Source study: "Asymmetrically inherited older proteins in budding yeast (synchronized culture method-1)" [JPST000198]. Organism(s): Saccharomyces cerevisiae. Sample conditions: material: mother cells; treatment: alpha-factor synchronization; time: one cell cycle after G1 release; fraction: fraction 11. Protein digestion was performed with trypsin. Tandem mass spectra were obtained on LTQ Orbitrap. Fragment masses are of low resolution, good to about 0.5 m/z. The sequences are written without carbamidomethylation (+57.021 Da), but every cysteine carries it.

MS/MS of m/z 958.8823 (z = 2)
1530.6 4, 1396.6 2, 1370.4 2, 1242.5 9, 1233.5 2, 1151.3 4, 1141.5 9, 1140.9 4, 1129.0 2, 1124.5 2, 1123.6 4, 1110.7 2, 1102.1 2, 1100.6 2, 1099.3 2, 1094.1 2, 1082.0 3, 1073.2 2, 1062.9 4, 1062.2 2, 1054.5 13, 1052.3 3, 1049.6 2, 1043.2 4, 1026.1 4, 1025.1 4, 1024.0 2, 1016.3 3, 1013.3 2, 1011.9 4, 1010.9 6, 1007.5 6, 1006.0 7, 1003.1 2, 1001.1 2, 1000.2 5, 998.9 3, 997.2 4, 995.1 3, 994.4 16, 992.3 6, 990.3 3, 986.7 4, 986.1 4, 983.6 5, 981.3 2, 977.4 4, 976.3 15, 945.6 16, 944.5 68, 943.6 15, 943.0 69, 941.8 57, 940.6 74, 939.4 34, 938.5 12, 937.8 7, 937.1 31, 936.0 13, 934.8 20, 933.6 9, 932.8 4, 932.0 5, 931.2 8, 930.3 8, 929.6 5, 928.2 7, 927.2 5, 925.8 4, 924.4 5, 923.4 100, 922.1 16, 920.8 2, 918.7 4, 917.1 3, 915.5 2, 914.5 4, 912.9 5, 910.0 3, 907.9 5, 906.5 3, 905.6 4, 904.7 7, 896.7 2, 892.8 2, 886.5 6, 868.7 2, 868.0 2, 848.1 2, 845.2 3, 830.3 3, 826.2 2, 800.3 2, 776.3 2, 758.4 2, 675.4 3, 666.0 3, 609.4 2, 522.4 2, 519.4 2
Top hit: WAECQTSMPCGSSSNSK, 0.99
Chemical formula: C75H117N23O30S3
Mass error: +0.1 ppm
Bonds covered: 7 of 16
Protein match: Serine/threonine-protein kinase SKY1 (SKY1, Q03656)
Organism: Saccharomyces cerevisiae
Fragment assignments:
y9	923.4
b8	994.4
b8-H2O	976.3
y10	1054.5
y11	1141.5
y12	1242.5
y9 iso1	924.4
y14	1530.6
b5	675.4
b6-H2O	758.4
y5	522.4
b6	776.3
b10-H2O	1233.5
y6	609.4